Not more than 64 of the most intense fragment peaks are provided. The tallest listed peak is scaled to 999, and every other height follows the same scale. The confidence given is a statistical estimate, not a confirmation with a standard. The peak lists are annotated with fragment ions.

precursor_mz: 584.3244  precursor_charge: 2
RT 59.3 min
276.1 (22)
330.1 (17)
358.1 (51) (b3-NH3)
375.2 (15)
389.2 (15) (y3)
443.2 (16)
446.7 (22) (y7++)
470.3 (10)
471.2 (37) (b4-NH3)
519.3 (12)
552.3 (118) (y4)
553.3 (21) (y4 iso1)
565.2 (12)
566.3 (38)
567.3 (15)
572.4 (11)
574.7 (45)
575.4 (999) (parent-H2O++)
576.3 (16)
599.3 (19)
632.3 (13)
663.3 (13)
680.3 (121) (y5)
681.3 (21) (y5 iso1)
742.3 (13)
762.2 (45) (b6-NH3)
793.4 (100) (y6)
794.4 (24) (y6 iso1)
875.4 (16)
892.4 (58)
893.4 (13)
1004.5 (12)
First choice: QFVLQYLEK 99%
Theoretical neutral mass: 1166.6336 Da | Neutral mass: 1166.634 Da | Order not fixed by the main ion series: Q1-F2, L7-K9

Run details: enzyme=trypsin. Spectra were acquired by CID fragmentation; the instrument was LTQ Orbitrap Velos. Fragment m/z values are accurate only to about 0.5.